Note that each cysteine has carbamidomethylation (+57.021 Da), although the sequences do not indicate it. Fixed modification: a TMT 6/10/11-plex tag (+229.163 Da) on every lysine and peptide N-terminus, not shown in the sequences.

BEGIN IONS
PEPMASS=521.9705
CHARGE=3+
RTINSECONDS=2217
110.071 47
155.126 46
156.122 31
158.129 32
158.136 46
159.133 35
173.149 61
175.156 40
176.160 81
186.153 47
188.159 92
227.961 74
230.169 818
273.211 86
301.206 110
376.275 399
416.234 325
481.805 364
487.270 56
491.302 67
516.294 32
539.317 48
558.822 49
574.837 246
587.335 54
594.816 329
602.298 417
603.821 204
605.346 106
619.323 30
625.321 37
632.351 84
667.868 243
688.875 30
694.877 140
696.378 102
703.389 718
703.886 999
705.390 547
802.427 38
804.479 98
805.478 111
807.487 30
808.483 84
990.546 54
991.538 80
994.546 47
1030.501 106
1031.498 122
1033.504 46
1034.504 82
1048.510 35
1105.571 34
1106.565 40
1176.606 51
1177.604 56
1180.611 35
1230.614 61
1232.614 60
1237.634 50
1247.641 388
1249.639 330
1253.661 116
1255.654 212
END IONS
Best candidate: ADADKNDK (0.99)
Mods: only the fixed ones; Explained intensity: 37%; From protein: Heat shock protein 83 (Hsp83, P02828); Residues: 635-642; Measured neutral mass: 1562.890 Da
Peak identities:
230.169	cleaved tag
273.211	a1
301.206	b1
376.275	y1
416.234	b2
481.805	y4(2+)
487.270	b3
491.302	y2
516.294	parent-17(3+)
539.317	y5(2+)
574.837	y6(2+)
587.335	y3-18
594.816	b7(2+)
602.298	b4
605.346	y3
632.351	y7(2+)

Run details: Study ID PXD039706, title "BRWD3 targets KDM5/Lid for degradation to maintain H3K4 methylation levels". Biological source: Drosophila melanogaster. The proteins underwent trypsin digestion. MS/MS on Orbitrap Fusion, fragmentation by HCD.